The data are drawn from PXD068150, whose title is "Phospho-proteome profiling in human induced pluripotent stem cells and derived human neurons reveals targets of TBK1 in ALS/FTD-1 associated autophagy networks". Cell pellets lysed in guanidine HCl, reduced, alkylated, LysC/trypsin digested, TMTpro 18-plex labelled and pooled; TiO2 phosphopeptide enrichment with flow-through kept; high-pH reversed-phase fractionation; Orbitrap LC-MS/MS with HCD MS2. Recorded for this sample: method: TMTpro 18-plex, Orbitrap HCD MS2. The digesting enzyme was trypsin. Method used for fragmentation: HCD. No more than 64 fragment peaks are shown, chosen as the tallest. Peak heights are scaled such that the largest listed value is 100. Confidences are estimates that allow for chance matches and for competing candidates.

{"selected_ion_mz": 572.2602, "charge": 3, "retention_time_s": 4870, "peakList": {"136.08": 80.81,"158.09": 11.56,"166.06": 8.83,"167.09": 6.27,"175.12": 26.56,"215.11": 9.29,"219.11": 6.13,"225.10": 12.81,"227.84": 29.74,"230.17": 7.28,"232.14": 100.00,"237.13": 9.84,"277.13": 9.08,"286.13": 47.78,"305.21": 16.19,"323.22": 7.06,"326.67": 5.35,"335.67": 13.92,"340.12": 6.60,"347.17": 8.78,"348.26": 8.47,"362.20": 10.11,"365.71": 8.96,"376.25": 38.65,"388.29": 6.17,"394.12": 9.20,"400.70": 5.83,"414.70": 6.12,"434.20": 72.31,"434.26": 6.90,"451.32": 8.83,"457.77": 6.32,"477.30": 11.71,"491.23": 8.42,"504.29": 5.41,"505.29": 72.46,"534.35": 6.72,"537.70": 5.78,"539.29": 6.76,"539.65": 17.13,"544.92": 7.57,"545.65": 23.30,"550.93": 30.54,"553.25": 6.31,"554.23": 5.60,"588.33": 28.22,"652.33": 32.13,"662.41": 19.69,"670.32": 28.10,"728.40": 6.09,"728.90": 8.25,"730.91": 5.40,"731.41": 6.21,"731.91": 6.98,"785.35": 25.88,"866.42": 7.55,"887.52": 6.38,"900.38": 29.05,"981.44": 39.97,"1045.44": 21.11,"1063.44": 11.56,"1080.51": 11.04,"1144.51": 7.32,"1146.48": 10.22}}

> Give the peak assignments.
y1+ +R = 175.12, y2+ +G = 232.14, y3+ +D = 347.17, y4+ +S = 434.20, y5++ +H = 286.13, y6+ +V = 670.32, y6++ = 335.67, y7+ +D = 785.35, y8+ +D = 900.38, y9+ +Y = 1063.44, b1+ +[TMTpro]-A = 376.25, b2+ +E = 505.29, b3+ +M[Oxidation] = 652.33, b6+ +YDD = 1045.44, b7+ +V = 1144.51, y1-NH3+ = 158.09, y2-NH3+ = 215.11, y5-H2O+ = 553.25, y5-NH3+ = 554.23, y5-H2O++ = 277.13, y10-CH4SO+ = 1146.48, b3-CH4SO+ = 588.33, b5-CH4SO+ = 866.42, b6-CH4SO+ = 981.44, b7-CH4SO+ = 1080.51, a1+ = 348.26, a2+ = 477.30, parent-CH4SO+++ = 550.93, HS internal = 225.10, VH internal = 237.13, HSD internal = 340.12, YDD internal = 394.12, immonium Y = 136.08, intact tag = 305.21

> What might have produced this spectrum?
- [TMTpro]-AEM[Oxidation]YDDVHSDGR	99%

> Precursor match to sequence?
The m/z calculates to 572.2602, so the error is -0.1 ppm.

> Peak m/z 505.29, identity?
m/z 505.29 is assigned as b2+, that is, the first 2 residues (AE), charge 1+.

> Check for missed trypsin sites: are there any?
No.